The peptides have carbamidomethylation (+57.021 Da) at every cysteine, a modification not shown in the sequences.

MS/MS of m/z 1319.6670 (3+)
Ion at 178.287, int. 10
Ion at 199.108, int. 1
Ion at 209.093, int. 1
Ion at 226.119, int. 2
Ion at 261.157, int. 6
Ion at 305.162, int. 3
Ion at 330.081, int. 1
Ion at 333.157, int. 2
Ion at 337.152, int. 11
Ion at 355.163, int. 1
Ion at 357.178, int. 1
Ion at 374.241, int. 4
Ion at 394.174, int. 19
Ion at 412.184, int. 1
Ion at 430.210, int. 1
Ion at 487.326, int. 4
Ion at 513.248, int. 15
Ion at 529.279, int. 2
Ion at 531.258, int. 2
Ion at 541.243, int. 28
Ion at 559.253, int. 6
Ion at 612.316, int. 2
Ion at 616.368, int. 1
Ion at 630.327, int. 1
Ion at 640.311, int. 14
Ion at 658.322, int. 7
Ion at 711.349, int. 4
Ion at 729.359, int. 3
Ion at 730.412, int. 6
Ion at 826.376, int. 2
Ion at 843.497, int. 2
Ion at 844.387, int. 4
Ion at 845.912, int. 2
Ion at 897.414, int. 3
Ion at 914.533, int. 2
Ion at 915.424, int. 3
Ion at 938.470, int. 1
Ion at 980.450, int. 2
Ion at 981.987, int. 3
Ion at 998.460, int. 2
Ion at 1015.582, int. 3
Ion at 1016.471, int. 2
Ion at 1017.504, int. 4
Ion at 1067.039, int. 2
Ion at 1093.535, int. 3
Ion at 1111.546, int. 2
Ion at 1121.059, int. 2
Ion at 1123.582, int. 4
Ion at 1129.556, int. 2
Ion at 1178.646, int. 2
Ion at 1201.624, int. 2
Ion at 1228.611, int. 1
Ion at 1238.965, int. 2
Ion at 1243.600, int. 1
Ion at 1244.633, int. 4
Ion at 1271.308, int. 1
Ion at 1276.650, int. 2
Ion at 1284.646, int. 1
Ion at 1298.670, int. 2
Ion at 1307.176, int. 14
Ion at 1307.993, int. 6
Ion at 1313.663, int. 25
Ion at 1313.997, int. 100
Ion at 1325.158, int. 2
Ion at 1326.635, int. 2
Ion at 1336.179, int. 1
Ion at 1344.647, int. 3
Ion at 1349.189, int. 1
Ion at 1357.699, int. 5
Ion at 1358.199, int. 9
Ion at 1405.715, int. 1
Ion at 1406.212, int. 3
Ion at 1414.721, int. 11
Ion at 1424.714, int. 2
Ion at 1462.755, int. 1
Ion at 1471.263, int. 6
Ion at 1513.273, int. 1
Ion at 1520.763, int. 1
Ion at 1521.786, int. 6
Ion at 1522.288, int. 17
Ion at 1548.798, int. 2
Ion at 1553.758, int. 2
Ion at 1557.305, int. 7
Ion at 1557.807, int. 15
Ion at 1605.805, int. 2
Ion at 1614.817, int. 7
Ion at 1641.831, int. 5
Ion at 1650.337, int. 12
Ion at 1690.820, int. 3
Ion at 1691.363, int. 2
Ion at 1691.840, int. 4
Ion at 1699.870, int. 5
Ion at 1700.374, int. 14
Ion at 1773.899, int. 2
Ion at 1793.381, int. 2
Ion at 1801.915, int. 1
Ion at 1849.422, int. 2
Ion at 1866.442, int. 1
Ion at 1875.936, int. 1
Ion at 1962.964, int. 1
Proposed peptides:
  EPQGFVADATINTPNGVLVASGKHEDMYTAINELINK	99%
Mods: none | Precursor error: +4.2 ppm | Backbone bonds with an ion: 30 of 36 | Protein: Ribosome-associated factor Y (yfiA, P0AD51) | Residues: 44-80 | Precursor neutral mass: 3955.979 Da | Residues whose order the peaks leave open: P2-Q3, P14-N15, G16-V17, G22-K23, D26-M27, N36-K37
Fragment ions:
a2	199.108
b2-H2O	209.093
int PQ	226.119
y2	261.157
int QGF	333.157
b3-H2O	337.152
b3	355.163
int INE	357.178
y3	374.241
b4-H2O	394.174
b4	412.184
int PQGF	430.210
y4	487.326
int PQGFV	529.279
a5	531.258
b5-H2O	541.243
b5	559.253
y5	616.368
a6	630.327
b6-H2O	640.311
b6	658.322
b7-H2O	711.349
b7	729.359
y6	730.412
b8-H2O	826.376
y7	843.497
b8	844.387
y14^2	845.912
b9-H2O	897.414
y8	914.533
b9	915.424
y16^2	938.470
y17^2	981.987
b10-H2O	998.460
y9	1015.582
b10	1016.471
y18^2	1017.504
y19^2	1067.039
b11-H2O	1111.546
y20^2	1123.582
b11	1129.556
y10	1178.646
y22^2	1201.624
b12	1243.600
y36^3	1276.650
y24-NH3^2	1298.670
y24^2	1307.176
parent-H2O^3	1313.663
parent-NH3^3	1313.997
b13-H2O	1326.635
b13	1344.647
y25-NH3^2	1349.189
y25^2	1357.699
y25^2 13C	1358.199
y26-H2O^2	1405.715
y26-NH3^2	1406.212
y26^2	1414.721
y12	1424.714
y27-NH3^2	1462.755
y27^2	1471.263
y28-NH3^2	1513.273
y28^2	1521.786
y28^2 13C	1522.288
y29-NH3^2	1548.798
y13	1553.758
y29^2	1557.305
y29^2 13C	1557.807
y30^2	1614.817
y31-NH3^2	1641.831
y31^2	1650.337
y14	1690.820
y32-NH3^2	1691.363
y32^2	1699.870
y32^2 13C	1700.374
y34^2	1801.915
y16	1875.936
y17	1962.964

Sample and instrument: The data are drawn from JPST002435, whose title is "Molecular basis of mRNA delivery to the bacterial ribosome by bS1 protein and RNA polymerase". Source organism: Escherichia coli. Recorded for this sample: fraction: peptide SEC fraction 5. Proteins were proteolysed with trypsin. The measurements used Orbitrap Fusion Lumos as the mass spectrometer and HCD for fragmentation.